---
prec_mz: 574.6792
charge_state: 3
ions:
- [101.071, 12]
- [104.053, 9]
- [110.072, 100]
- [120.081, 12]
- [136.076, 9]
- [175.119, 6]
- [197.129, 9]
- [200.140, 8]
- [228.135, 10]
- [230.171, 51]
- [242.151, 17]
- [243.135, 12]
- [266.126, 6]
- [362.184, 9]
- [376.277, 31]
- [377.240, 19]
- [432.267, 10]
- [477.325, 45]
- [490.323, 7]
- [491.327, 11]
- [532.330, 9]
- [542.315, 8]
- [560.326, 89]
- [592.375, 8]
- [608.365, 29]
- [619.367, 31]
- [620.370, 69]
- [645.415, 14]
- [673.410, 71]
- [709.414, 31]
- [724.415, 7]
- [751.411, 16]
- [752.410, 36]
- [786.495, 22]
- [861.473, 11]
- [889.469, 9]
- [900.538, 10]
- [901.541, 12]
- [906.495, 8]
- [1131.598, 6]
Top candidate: (tmt)-TTQIINITMTK(tmt), probability 0.99
PTMs: a TMT 6/10/11-plex tag on the N-terminus and a TMT 6/10/11-plex tag on K11
Formula: C70[13C]8H138N16[15N]2O22S
Calculated mass: 1721.0163 Da
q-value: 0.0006
Protein's organism: Homo sapiens
Observed mass: 1721.016 Da
Annotation: b3 at 560.326, b4 at 673.410, tag ion at 230.171, y2 at 477.325, y1 at 376.277, y4 at 709.414, y3 at 608.365, b5 at 786.495, internal QI at 242.151, a4 at 645.415, Q immonium at 101.071, internal IN at 228.135, b6 at 900.538, b2 at 432.267, a3 at 532.330, M immonium at 104.053, b3-H2O at 542.315, internal IN-CO at 200.140

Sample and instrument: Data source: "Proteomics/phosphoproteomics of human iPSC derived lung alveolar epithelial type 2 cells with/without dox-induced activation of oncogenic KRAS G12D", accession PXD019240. The material is from Homo sapiens. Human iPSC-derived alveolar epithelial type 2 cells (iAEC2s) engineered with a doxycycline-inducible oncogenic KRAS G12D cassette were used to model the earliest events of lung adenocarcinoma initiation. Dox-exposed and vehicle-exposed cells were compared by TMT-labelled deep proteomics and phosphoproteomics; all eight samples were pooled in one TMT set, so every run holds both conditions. Sample details: strain: iPSC line with NKX2-1 GFP and SFTPC tdTomato reporters; material: iPSC-derived alveolar epithelial type 2 cells; genotype: doxycycline-inducible KRAS G12D in AAVS1; extract: whole proteome; tmt mix: doxycycline vs vehicle. The protease used was trypsin. Note that the instrument was Q Exactive HF-X. Peaks come from MaxQuant's processed lists, in which most multiply charged fragments are given as 1+.